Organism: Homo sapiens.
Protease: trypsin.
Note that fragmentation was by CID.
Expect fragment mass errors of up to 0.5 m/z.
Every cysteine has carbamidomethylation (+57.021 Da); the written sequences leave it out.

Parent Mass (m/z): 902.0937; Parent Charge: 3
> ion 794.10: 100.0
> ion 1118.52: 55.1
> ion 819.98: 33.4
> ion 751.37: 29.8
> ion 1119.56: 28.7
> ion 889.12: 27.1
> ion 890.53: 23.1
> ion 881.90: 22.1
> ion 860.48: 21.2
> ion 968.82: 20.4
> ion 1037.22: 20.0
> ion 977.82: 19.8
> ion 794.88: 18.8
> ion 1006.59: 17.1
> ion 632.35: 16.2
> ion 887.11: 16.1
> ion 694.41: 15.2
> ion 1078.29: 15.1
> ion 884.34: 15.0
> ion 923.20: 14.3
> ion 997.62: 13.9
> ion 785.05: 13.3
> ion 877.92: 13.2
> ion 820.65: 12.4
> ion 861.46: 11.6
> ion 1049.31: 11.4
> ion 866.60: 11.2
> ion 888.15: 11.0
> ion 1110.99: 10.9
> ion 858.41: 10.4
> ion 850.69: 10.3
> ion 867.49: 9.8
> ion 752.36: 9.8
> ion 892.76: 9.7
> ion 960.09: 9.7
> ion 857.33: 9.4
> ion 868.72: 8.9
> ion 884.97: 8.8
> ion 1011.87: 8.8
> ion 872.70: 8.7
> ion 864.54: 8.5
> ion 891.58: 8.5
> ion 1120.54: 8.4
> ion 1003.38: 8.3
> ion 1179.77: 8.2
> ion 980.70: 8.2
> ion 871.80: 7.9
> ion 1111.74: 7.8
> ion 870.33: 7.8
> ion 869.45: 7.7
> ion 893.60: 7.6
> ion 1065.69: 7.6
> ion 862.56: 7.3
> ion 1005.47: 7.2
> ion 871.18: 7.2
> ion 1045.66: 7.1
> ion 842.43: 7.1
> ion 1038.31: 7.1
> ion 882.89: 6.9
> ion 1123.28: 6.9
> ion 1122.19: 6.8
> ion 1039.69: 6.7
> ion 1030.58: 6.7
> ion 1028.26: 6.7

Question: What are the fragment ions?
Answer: 632.35 y6; 860.48 y8; 1030.58 y10; 794.10 y15++; 850.69 y16++; 1005.47 b8; 1118.52 b9; 866.60 b15++; 923.20 b16++; 980.70 b17++; 1037.22 b18++; 1065.69 b19++; 1123.28 b20++; 1179.77 b21++; 842.43 y8-H2O; 861.46 y8 13C; 1119.56 b9 13C

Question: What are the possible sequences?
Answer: SHVYM[Oxidation]AWNIPQEDSGIDIGDITAR
Probability correct: 99%

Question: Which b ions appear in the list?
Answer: b8, b9, b15, b16, b17, b18, b19, b20 and b21.

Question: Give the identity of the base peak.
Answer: The m/z 794.10 peak is y15++, meaning the last 15 residues (PQEDSGIDIGDITAR), charge 2+.

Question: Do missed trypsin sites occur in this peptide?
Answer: No site was missed.

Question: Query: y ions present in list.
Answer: y6, y8, y10, y15 and y16.